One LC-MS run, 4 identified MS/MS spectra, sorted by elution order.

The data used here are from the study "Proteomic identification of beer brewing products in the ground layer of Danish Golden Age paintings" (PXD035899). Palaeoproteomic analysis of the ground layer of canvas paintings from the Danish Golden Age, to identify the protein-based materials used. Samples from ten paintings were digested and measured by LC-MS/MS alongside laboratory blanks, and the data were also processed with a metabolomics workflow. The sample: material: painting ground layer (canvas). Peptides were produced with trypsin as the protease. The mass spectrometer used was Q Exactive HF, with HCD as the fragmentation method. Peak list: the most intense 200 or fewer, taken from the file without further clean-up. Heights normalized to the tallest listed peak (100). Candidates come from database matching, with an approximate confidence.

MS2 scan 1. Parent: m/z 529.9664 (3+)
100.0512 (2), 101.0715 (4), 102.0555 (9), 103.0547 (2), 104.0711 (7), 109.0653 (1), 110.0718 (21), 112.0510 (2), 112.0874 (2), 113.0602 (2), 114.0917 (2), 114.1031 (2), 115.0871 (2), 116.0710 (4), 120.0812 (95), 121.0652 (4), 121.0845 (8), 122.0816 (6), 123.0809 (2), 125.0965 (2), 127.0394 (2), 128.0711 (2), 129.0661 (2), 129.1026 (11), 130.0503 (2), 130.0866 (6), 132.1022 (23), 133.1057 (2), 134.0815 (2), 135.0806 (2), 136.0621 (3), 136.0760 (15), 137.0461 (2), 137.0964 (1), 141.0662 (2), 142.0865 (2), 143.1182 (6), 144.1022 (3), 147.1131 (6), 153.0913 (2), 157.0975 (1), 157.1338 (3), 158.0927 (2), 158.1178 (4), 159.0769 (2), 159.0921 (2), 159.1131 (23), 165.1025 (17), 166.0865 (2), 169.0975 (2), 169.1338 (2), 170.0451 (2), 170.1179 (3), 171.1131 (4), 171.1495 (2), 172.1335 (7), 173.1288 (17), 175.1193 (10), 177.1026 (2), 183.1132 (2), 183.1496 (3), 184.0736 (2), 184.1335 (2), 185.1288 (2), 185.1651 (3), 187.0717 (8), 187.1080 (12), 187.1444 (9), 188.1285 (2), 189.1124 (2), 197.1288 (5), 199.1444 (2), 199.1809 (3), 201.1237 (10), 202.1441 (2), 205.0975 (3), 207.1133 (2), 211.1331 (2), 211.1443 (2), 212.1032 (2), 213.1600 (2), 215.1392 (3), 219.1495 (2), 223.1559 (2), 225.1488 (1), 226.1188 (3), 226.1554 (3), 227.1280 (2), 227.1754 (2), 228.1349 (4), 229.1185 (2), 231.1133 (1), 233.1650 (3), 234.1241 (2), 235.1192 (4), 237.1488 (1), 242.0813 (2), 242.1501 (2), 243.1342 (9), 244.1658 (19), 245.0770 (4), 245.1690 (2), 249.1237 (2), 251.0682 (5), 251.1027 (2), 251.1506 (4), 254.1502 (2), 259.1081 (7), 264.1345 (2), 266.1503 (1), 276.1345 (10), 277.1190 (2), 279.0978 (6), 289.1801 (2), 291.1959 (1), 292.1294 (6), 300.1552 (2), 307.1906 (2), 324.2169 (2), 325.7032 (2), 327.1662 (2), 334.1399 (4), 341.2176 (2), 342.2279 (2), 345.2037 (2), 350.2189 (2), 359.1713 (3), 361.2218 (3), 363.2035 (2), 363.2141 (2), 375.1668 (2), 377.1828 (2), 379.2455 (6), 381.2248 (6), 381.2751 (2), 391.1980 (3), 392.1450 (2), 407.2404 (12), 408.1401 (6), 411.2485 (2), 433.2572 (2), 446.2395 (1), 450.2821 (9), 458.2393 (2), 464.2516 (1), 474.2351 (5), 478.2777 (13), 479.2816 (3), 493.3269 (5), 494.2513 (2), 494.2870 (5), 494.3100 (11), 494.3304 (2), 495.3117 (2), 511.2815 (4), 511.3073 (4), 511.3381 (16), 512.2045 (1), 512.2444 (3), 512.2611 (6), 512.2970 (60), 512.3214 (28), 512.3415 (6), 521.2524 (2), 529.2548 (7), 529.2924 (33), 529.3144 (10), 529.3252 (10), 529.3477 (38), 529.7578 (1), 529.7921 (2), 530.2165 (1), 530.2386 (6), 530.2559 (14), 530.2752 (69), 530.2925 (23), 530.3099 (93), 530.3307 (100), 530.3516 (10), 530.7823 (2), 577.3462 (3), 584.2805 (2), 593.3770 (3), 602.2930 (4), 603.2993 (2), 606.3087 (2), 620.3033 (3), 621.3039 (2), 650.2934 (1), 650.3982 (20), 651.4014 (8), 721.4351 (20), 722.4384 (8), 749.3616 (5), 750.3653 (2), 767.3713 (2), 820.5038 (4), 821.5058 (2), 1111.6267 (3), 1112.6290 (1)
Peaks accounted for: {"101.0715": "imm(Q)", "110.0718": "imm(H)", "120.0812": "imm(F)", "121.0845": "imm(F) isotope", "129.1026": "y1-18", "130.0866": "y1-17", "147.1131": "y1", "226.1554": "y2-18", "228.1349": "internal-VAG", "244.1658": "y2", "245.1690": "y2 isotope", "259.1081": "b2-17", "276.1345": "b2", "292.1294": "internal-SGF", "325.7032": "y6^2", "341.2176": "internal-AGVL", "350.2189": "internal-VLH", "359.1713": "b3-18", "361.2218": "y7^2", "363.2141": "y3-18", "377.1828": "b3", "381.2248": "y3", "391.1980": "internal-VSGF", "407.2404": "internal-GVLH", "458.2393": "b4-18", "494.3100": "y4", "495.3117": "y4 isotope", "593.3770": "y5", "602.2930": "b6-18", "603.2993": "b6-18 isotope", "620.3033": "b6", "621.3039": "b6 isotope", "650.3982": "y6", "651.4014": "y6 isotope", "721.4351": "y7", "722.4384": "y7 isotope", "749.3616": "b7-18", "750.3653": "b7-18 isotope", "767.3713": "b7", "820.5038": "y8", "821.5058": "y8 isotope", "1111.6267": "y11", "1112.6290": "y11 isotope"}
Best hit: FQTVSGFVAGVLHPK as its M+1 isotope
Certainty: confident
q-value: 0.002

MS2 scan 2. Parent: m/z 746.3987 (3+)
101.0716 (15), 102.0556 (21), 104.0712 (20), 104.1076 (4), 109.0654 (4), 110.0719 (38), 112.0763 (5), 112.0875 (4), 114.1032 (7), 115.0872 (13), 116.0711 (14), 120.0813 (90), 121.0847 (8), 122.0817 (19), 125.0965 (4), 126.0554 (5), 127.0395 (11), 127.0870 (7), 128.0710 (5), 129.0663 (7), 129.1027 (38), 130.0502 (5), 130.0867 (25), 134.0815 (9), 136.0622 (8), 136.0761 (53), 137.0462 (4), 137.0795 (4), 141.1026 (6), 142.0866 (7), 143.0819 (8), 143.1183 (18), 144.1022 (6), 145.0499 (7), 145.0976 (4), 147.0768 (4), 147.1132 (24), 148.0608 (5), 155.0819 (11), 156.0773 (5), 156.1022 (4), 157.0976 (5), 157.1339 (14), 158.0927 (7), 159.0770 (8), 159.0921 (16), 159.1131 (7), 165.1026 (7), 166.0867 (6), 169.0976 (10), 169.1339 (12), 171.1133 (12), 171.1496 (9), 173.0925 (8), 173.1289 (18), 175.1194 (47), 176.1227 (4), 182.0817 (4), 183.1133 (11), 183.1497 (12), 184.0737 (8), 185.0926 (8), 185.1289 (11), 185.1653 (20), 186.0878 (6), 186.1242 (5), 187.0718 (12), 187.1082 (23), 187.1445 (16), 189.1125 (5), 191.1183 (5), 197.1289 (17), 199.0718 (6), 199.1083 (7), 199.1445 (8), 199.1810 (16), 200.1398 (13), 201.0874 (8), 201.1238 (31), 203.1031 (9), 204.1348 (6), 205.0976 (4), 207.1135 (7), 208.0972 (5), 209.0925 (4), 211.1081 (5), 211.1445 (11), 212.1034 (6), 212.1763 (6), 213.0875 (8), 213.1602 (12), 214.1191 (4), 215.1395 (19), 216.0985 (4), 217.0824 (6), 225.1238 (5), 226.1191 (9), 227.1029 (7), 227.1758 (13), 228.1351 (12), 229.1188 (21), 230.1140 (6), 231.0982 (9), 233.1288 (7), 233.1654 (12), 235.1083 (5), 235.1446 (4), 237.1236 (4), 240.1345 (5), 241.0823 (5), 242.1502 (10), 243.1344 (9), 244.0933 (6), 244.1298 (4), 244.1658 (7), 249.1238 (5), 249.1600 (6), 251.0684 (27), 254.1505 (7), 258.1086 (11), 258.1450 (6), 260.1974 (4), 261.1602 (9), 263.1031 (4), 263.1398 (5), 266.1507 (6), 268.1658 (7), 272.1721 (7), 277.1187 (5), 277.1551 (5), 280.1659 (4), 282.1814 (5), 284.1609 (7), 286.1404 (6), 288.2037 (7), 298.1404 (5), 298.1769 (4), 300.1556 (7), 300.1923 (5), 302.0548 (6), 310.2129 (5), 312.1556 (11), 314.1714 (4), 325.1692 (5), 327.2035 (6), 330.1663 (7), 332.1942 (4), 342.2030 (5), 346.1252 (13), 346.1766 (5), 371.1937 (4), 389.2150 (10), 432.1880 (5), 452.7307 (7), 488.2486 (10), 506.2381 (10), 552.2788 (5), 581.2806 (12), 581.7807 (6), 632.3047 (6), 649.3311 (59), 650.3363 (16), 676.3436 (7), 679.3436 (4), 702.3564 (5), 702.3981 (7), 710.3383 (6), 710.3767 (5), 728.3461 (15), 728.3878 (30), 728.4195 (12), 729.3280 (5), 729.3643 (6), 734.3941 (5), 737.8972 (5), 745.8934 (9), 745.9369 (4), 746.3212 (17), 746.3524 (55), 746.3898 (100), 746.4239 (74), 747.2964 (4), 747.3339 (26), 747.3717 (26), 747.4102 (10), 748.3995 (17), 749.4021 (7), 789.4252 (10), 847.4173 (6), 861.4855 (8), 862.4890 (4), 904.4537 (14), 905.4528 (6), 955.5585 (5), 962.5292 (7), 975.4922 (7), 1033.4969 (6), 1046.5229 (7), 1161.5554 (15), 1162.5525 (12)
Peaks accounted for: {"112.0875": "imm(R-17)", "129.1027": "y1-18", "130.0867": "y1-17", "136.0761": "imm(Y)", "137.0795": "imm(Y) isotope", "147.1132": "y1", "200.1398": "y2-18", "201.1238": "y2-17", "207.1135": "a2", "235.1083": "b2", "258.1086": "internal-DAA", "286.1404": "internal-DGL", "300.1556": "internal-LDA", "310.2129": "internal-LVP", "312.1556": "internal-DLT-18", "325.1692": "y6^2", "330.1663": "internal-DLT", "332.1942": "y3", "342.2030": "internal-LLD", "371.1937": "internal-LDAA", "389.2150": "y4", "432.1880": "internal-PYGN", "452.7307": "b8^2", "488.2486": "b9^2", "506.2381": "b4", "552.2788": "y5", "581.2806": "b11^2", "581.7807": "b11^2 isotope", "632.3047": "y6-17", "649.3311": "y6", "650.3363": "y6 isotope", "676.3436": "b6", "679.3436": "b13-18^2", "748.3995": "y7", "749.4021": "y7 isotope", "789.4252": "b7", "861.4855": "y8", "862.4890": "y8 isotope", "904.4537": "b8", "905.4528": "b8 isotope", "962.5292": "y9", "975.4922": "b9", "1046.5229": "b10", "1161.5554": "b11", "1162.5525": "b11 isotope"}
Best hit: AYRDGLLDAADLTLVPYGNAK as its M+1 isotope
Certainty: confident
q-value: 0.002

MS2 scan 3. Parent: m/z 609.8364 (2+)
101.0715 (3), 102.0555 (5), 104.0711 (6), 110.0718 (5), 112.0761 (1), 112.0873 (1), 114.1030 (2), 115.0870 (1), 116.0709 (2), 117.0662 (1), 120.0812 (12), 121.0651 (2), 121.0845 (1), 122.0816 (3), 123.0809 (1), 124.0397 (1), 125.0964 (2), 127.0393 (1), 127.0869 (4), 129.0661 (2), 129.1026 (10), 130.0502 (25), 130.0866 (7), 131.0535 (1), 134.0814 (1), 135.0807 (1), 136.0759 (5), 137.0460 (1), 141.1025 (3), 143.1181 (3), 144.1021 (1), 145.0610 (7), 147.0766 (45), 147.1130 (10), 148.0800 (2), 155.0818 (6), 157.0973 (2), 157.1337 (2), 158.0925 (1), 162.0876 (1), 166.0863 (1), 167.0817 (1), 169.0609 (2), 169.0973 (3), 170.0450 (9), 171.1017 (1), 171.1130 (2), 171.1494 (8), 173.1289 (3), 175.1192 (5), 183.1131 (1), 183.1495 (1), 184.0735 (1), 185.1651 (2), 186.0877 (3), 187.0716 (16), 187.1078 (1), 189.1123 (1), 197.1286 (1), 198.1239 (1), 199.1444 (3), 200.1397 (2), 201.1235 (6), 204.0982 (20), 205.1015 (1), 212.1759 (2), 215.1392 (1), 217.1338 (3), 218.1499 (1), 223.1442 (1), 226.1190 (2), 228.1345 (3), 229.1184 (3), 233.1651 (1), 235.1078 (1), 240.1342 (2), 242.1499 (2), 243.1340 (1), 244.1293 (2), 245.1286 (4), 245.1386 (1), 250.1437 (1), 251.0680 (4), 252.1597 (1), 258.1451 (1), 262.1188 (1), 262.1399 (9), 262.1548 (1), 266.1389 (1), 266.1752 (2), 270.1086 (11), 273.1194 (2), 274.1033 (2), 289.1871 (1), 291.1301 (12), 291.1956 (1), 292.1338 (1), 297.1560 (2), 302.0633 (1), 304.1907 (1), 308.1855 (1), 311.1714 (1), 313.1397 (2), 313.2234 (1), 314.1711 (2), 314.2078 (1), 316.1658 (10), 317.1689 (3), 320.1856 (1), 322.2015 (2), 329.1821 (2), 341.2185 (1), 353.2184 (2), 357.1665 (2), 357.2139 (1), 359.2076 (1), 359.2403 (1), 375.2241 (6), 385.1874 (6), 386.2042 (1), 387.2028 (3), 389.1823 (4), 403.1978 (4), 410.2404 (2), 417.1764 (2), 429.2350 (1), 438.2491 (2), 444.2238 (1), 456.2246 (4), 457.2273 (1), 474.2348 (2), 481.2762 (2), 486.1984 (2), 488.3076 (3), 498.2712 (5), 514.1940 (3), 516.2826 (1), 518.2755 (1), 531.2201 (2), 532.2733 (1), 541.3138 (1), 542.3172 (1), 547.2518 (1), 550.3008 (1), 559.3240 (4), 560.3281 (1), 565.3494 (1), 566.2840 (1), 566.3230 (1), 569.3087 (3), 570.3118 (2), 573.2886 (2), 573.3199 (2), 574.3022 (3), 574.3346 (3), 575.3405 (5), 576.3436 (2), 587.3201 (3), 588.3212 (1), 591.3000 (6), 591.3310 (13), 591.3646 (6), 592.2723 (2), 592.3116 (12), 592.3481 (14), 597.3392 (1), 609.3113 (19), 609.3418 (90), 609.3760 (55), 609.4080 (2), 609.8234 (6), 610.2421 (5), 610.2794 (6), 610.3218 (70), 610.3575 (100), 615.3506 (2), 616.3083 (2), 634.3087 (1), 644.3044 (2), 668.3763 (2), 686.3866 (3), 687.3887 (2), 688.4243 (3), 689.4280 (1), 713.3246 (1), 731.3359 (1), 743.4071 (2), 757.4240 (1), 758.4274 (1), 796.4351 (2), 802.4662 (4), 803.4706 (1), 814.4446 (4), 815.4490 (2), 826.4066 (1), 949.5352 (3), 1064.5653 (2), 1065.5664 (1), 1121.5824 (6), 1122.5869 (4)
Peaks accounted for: {"101.0715": "imm(Q)", "120.0812": "imm(F)", "121.0845": "imm(F) isotope", "129.0661": "y1-18", "130.0502": "y1-17", "131.0535": "y1-17 isotope", "141.1025": "a2", "147.0766": "y1", "148.0800": "y1 isotope", "169.0973": "b2", "186.0877": "y2-18", "187.0716": "y2-17", "204.0982": "y2", "205.1015": "y2 isotope", "228.1345": "internal-VAG", "240.1342": "internal-GIS-18", "242.1499": "internal-AGI", "258.1451": "internal-GIS", "273.1194": "y3-18", "274.1033": "y3-17", "291.1301": "y3", "292.1338": "y3 isotope", "316.1658": "b3", "317.1689": "b3 isotope", "329.1821": "internal-AGIS", "341.2185": "internal-IVAG", "359.2076": "a4", "386.2042": "y4-18", "387.2028": "b4", "403.1978": "internal-PFAS", "456.2246": "b5-18", "457.2273": "b5-18 isotope", "474.2348": "b5", "516.2826": "internal-PFASI", "532.2733": "y6", "559.3240": "a6", "560.3281": "a6 isotope", "569.3087": "b6-18", "570.3118": "b6-18 isotope", "587.3201": "b6", "588.3212": "b6 isotope", "615.3506": "internal-PFASIV", "668.3763": "b7-18", "686.3866": "b7", "687.3887": "b7 isotope", "757.4240": "b8", "758.4274": "b8 isotope", "796.4351": "b9-18", "814.4446": "b9", "815.4490": "b9 isotope"}
Best hit: APFASIVAGISGQ as its M+1 isotope
Certainty: fairly confident

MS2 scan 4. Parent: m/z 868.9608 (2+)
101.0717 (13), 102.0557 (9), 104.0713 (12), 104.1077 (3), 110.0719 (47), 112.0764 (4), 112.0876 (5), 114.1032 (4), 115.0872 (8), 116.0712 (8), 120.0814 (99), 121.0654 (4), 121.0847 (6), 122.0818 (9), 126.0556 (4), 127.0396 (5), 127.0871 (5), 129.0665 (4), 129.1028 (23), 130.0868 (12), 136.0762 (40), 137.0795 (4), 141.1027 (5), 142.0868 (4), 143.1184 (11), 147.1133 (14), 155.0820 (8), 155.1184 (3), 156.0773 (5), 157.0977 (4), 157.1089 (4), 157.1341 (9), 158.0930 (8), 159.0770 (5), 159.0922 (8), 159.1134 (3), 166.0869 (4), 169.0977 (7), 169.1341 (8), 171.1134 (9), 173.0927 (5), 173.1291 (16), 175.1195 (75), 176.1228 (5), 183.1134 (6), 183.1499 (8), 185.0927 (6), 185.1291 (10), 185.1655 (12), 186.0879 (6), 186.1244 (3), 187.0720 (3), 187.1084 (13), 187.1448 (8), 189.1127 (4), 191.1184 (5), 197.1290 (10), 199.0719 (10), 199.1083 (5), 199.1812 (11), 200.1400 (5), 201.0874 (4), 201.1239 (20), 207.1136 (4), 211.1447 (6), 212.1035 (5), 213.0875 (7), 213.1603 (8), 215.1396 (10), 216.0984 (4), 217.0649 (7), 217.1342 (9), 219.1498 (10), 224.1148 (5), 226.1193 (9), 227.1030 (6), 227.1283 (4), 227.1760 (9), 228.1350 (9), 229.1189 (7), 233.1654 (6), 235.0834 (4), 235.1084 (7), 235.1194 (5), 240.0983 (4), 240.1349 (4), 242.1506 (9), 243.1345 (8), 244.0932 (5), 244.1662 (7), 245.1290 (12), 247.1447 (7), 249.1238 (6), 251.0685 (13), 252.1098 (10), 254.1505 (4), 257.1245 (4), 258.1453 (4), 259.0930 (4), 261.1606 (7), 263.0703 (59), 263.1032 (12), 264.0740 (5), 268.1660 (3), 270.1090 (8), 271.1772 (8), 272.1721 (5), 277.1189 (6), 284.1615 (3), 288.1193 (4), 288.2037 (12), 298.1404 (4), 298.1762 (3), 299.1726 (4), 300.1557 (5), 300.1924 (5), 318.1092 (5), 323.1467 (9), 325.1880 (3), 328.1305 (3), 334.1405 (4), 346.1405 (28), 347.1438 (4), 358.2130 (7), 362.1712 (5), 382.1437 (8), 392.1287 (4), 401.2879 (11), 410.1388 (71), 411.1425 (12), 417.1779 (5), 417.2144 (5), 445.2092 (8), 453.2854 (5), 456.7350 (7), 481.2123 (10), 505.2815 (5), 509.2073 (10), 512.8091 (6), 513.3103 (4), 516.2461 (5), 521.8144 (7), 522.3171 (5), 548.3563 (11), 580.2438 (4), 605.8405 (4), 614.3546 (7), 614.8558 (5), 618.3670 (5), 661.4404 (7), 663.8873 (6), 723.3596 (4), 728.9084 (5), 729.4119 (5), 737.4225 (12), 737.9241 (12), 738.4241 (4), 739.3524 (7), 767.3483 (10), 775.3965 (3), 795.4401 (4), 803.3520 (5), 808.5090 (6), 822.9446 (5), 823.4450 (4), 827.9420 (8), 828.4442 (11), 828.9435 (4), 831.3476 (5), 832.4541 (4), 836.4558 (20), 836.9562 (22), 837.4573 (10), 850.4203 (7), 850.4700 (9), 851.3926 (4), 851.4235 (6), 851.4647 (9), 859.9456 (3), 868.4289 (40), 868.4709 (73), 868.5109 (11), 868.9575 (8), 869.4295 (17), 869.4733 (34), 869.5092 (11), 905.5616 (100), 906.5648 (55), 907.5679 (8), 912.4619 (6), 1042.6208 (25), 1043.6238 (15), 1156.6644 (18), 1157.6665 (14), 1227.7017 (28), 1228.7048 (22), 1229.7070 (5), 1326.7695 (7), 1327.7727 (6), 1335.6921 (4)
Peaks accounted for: {"110.0719": "imm(H)", "112.0876": "imm(R-17)", "120.0814": "imm(F)", "121.0847": "imm(F) isotope", "143.1184": "internal-VA-28", "157.1089": "y1-18", "158.0930": "y1-17", "171.1134": "internal-VA", "175.1195": "y1", "176.1228": "y1 isotope", "186.0879": "internal-AN", "199.0719": "b2-64", "199.1812": "internal-LI-28", "217.1342": "internal-PF-28", "219.1498": "internal-FV-28", "224.1148": "internal-NH-28", "227.1760": "internal-LI", "233.1654": "internal-FL-28", "235.1084": "internal-DF-28", "235.1194": "internal-HP", "245.1290": "internal-PF", "247.1447": "internal-FV", "252.1098": "internal-NH", "261.1606": "internal-FL", "263.0703": "b2", "263.1032": "internal-DF", "264.0740": "b2 isotope", "271.1772": "y2-17", "288.2037": "y2", "323.1467": "internal-ANH", "346.1405": "b3-64", "347.1438": "b3-64 isotope", "358.2130": "internal-PFL", "362.1712": "internal-DFV", "382.1437": "a3", "392.1287": "b3-18", "401.2879": "y3", "410.1388": "b3", "411.1425": "b3 isotope", "445.2092": "b4-64", "453.2854": "y7^2", "481.2123": "a4", "505.2815": "internal-PFLF", "509.2073": "b4", "516.2461": "b5-64", "521.8144": "y8^2", "522.3171": "y8^2 isotope", "548.3563": "y4", "580.2438": "b5", "605.8405": "y10-17^2", "614.3546": "y10^2", "614.8558": "y10^2 isotope", "618.3670": "internal-PFLFL", "661.4404": "y5", "663.8873": "y11^2", "728.9084": "y12-17^2", "729.4119": "y12-17^2 isotope", "737.4225": "y12^2", "737.9241": "y12^2 isotope", "738.4241": "y12^2 2nd isotope", "767.3483": "b7-64", "803.3520": "a7", "808.5090": "y6", "831.3476": "b7", "836.4558": "parent-64^2", "836.9562": "parent-64^2 isotope", "837.4573": "parent-64^2 2nd isotope", "859.9456": "parent-17^2", "905.5616": "y7", "906.5648": "y7 isotope", "907.5679": "y7 2nd isotope", "1042.6208": "y8", "1043.6238": "y8 isotope", "1156.6644": "y9", "1157.6665": "y9 isotope", "1227.7017": "y10", "1228.7048": "y10 isotope", "1229.7070": "y10 2nd isotope", "1326.7695": "y11", "1327.7727": "y11 isotope"}
Best hit: M(+15.99)DFVANHPFLFLIR as its M+1 isotope
Certainty: confident
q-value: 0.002